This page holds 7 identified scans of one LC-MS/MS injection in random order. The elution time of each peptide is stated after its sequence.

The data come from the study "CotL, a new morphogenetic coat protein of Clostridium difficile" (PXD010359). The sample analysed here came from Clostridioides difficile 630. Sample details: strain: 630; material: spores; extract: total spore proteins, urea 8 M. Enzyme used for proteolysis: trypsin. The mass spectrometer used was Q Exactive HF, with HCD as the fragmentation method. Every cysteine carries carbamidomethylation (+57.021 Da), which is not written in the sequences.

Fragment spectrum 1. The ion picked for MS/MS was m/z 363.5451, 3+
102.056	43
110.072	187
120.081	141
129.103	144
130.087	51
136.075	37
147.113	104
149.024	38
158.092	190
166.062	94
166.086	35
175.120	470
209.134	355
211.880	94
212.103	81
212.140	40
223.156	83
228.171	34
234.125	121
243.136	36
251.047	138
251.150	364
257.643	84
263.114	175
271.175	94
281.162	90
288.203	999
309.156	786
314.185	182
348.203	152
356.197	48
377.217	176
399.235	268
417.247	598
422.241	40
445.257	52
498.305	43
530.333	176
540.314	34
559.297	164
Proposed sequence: LHPPNIELR - 99%
Peak labels:
102.056	43	Imm-E
110.072	187	Imm-H
120.081	141	none
129.103	144	none
130.087	51	none
136.075	37	none
147.113	104	none
149.024	38	none
158.092	190	y1-NH3
166.062	94	none
166.086	35	none
175.120	470	y1
209.134	355	none
211.880	94	none
212.103	81	internal PN
212.140	40	none
223.156	83	a2
228.171	34	none
234.125	121	none
243.136	36	internal IE
251.047	138	none
251.150	364	b2
257.643	84	none
263.114	175	none
271.175	94	y2-NH3
281.162	90	none
288.203	999	y2
309.156	786	internal PPN
314.185	182	none
348.203	152	b3
356.197	48	none
377.217	176	none
399.235	268	y3-H2O
417.247	598	y3
422.241	40	internal PPNI
445.257	52	b4
498.305	43	none
530.333	176	y4
540.314	34	none
559.297	164	b5
RT (min): 47.5

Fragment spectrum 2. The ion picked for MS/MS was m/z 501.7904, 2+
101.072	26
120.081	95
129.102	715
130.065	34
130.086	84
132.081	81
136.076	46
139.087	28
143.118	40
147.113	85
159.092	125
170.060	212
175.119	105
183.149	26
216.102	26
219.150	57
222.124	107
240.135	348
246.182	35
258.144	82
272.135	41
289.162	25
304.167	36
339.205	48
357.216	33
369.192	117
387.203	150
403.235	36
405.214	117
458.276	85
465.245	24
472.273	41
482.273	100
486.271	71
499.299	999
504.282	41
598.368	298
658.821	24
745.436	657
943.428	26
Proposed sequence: EKFVPLNR - 99%
Peak labels:
101.072	26	none
120.081	95	Imm-F
129.102	715	none
130.065	34	none
130.086	84	none
132.081	81	none
136.076	46	none
139.087	28	none
143.118	40	none
147.113	85	none
159.092	125	none
170.060	212	none
175.119	105	y1
183.149	26	none
216.102	26	none
219.150	57	none
222.124	107	none
240.135	348	b2-H2O
246.182	35	none
258.144	82	b2
272.135	41	y2-NH3
289.162	25	y2
304.167	36	none
339.205	48	none
357.216	33	none
369.192	117	none
387.203	150	b3-H2O
403.235	36	none
405.214	117	b3
458.276	85	none
465.245	24	none
472.273	41	none
482.273	100	y4-NH3
486.271	71	b4-H2O
499.299	999	y4
504.282	41	b4
598.368	298	y5
658.821	24	none
745.436	657	y6
943.428	26	none
RT (min): 32.4

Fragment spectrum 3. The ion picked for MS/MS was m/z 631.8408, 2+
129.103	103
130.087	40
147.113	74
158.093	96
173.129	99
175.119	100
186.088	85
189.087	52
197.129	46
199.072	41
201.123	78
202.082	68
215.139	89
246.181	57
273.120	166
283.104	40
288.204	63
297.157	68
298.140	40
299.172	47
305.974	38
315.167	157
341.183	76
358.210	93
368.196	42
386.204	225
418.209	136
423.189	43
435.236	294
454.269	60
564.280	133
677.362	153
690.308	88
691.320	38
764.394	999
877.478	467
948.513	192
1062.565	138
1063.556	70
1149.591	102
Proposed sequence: LSNAISLEPYR - 99%
Peak labels:
129.103	103	none
130.087	40	none
147.113	74	none
158.093	96	y1-NH3
173.129	99	a2
175.119	100	y1
186.088	85	internal NA
189.087	52	none
197.129	46	none
199.072	41	none
201.123	78	b2
202.082	68	internal SN
215.139	89	none
246.181	57	none
273.120	166	internal SNA
283.104	40	none
288.204	63	none
297.157	68	b3-H2O
298.140	40	b3-NH3
299.172	47	internal NAI
305.974	38	none
315.167	157	b3
341.183	76	none
358.210	93	a4
368.196	42	b4-H2O
386.204	225	b4
418.209	136	y3-NH3
423.189	43	none
435.236	294	y3
454.269	60	none
564.280	133	y4
677.362	153	y5
690.308	88	none
691.320	38	none
764.394	999	y6
877.478	467	y7
948.513	192	y8
1062.565	138	y9
1063.556	70	none
1149.591	102	y10
RT (min): 57.7

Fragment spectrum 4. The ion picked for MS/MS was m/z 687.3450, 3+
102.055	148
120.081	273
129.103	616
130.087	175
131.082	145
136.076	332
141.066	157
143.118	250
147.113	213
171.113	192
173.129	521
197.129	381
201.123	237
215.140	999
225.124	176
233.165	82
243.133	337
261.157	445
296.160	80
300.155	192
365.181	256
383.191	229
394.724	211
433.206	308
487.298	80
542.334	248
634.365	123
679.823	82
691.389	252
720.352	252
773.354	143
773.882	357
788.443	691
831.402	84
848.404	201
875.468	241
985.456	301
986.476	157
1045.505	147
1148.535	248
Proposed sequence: ELASLGIEVYHQSTVGDNK - 99%
Peak labels:
102.055	148	a1
120.081	273	none
129.103	616	y1-H2O
130.087	175	y1-NH3
131.082	145	y2^2+
136.076	332	Imm-Y
141.066	157	none
143.118	250	internal LG-CO
147.113	213	y1
171.113	192	internal LG
173.129	521	internal SL-CO
197.129	381	none
201.123	237	internal SL
215.140	999	a2
225.124	176	b2-H2O
233.165	82	none
243.133	337	b2
261.157	445	y2
296.160	80	b3-H2O
300.155	192	internal GIE
365.181	256	none
383.191	229	b4-H2O
394.724	211	none
433.206	308	y4
487.298	80	none
542.334	248	none
634.365	123	none
679.823	82	y12-H2O^2+
691.389	252	none
720.352	252	y7
773.354	143	none
773.882	357	y14^2+
788.443	691	none
831.402	84	none
848.404	201	y8
875.468	241	none
985.456	301	y9
986.476	157	none
1045.505	147	none
1148.535	248	y10
RT (min): 63.2

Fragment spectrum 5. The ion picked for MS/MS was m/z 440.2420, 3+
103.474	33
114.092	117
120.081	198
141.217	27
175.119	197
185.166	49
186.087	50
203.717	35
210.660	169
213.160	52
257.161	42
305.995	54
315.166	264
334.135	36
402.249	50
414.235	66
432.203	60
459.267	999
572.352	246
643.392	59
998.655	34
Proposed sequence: NSIVFDALGQVR - 99%
Peak labels:
103.474	33	none
114.092	117	none
120.081	198	Imm-F
141.217	27	none
175.119	197	y1
185.166	49	internal IV-CO
186.087	50	internal GQ
203.717	35	none
210.660	169	none
213.160	52	internal IV
257.161	42	y2-NH3
305.995	54	none
315.166	264	b3
334.135	36	none
402.249	50	y3
414.235	66	b4
432.203	60	none
459.267	999	y4
572.352	246	y5
643.392	59	y6
998.655	34	none
RT (min): 77.9

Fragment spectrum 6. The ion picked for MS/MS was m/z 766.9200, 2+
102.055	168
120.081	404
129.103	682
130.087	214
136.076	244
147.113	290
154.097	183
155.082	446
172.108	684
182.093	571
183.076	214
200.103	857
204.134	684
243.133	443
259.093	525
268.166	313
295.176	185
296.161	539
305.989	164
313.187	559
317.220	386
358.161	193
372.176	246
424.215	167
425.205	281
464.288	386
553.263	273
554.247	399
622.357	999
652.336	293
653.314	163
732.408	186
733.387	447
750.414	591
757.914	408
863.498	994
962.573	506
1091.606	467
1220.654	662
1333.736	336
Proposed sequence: QAIEEVIQGTFLGK - 99%
Peak labels:
102.055	168	Imm-E
120.081	404	Imm-F
129.103	682	y1-H2O
130.087	214	y1-NH3
136.076	244	none
147.113	290	y1
154.097	183	none
155.082	446	none
172.108	684	a2
182.093	571	b2-H2O
183.076	214	b2-NH3
200.103	857	b2
204.134	684	y2
243.133	443	internal IE
259.093	525	internal EE
268.166	313	none
295.176	185	b3-H2O
296.161	539	b3-NH3
305.989	164	none
313.187	559	b3
317.220	386	y3
358.161	193	internal EEV
372.176	246	internal IEE
424.215	167	b4-H2O
425.205	281	b4-NH3
464.288	386	y4
553.263	273	b5-H2O
554.247	399	b5-NH3
622.357	999	y6
652.336	293	b6-H2O
653.314	163	b6-NH3
732.408	186	y7-H2O
733.387	447	y7-NH3
750.414	591	y7
757.914	408	precursor-H2O^2+
863.498	994	y8
962.573	506	y9
1091.606	467	y10
1220.654	662	y11
1333.736	336	y12
RT (min): 85.7

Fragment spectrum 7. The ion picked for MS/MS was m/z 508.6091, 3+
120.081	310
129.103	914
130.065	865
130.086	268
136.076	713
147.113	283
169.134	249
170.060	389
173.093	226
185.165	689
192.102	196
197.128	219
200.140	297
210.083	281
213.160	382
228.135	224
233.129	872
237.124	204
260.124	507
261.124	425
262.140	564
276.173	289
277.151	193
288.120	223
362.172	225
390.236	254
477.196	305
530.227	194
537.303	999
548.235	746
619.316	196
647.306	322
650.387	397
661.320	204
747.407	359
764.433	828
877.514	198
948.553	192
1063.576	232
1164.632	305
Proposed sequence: VPYTDAINIFKDK - 99%
Peak labels:
120.081	310	Imm-F
129.103	914	y1-H2O
130.065	865	none
130.086	268	y1-NH3
136.076	713	Imm-Y
147.113	283	y1
169.134	249	a2
170.060	389	none
173.093	226	none
185.165	689	none
192.102	196	none
197.128	219	b2
200.140	297	internal IN-CO
210.083	281	none
213.160	382	none
228.135	224	internal IN
233.129	872	internal PY-CO
237.124	204	none
260.124	507	none
261.124	425	internal PY
262.140	564	y2
276.173	289	internal FK
277.151	193	none
288.120	223	internal TDA
362.172	225	internal PYT
390.236	254	y3
477.196	305	internal PYTD
530.227	194	none
537.303	999	y4
548.235	746	internal PYTDA
619.316	196	none
647.306	322	b6
650.387	397	y5
661.320	204	internal PYTDAI
747.407	359	y6-NH3
764.433	828	y6
877.514	198	y7
948.553	192	y8
1063.576	232	y9
1164.632	305	y10
RT (min): 69.9